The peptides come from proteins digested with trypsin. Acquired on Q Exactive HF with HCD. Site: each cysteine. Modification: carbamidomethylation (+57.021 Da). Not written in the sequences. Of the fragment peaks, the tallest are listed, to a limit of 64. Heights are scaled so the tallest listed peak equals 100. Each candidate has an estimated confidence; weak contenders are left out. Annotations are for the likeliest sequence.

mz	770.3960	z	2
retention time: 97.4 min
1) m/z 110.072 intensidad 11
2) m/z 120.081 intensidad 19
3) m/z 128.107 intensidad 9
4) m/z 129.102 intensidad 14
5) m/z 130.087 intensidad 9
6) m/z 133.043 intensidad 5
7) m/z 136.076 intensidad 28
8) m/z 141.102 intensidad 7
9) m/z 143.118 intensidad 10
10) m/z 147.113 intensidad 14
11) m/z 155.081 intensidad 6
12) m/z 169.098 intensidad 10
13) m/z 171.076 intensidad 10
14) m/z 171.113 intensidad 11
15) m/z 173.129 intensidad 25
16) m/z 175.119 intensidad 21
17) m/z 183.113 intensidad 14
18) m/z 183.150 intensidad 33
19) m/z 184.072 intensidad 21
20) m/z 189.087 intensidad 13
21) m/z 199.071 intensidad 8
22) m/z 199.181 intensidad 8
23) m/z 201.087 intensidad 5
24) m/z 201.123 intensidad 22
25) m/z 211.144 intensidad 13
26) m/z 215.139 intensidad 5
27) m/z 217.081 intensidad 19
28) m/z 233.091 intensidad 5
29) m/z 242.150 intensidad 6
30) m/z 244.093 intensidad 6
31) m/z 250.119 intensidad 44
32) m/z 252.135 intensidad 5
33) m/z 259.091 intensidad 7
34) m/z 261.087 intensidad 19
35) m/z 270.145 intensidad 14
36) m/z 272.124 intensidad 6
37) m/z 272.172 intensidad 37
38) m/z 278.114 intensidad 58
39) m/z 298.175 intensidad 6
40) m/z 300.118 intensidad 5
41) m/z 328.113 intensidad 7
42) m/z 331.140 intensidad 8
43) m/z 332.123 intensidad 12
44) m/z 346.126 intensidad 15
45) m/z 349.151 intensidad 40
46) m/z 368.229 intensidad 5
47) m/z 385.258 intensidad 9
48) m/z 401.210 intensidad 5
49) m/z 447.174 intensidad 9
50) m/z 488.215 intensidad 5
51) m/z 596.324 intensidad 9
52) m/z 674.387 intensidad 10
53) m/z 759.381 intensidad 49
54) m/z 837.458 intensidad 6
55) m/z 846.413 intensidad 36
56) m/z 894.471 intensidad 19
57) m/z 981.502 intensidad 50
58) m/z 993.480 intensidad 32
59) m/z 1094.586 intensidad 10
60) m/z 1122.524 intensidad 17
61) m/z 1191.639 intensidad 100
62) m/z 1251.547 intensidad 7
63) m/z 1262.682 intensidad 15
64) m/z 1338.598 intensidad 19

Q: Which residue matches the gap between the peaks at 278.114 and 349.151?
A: Peak-to-peak difference 71.037; matches alanine (A), residue mass 71.037.

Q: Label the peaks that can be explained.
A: imm. Y = 136.076 | internal AP-CO = 141.102 | internal AP = 169.098 | internal ST-H2O = 171.076 | y1 = 175.119 | internal PI-CO = 183.150 | internal ST = 189.087 | internal PI = 211.144 | a2 = 250.119 | b2-NH3 = 261.087 | b2 = 278.114 | internal PIS = 298.175 | b3-H2O = 331.140 | b3-NH3 = 332.123 | b3 = 349.151 | y3-NH3 = 368.229 | y3 = 385.258 | y11++ = 596.324 | y6 = 674.387 | y8 = 894.471 | y9 = 981.502 | y10 = 1094.586 | y11 = 1191.639 | y12 = 1262.682

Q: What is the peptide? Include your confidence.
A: NYAPISGYSTTPLR
Probability correct: 0.99
Probably co-isolated: VTSEEFSPFNEPR/2 at m/z 769.86, with b2 = 201.123 | y2 = 272.172 | y6 = 759.381 | y7 = 846.413 | y8 = 993.480 | y9 = 1122.524 | y11 = 1338.598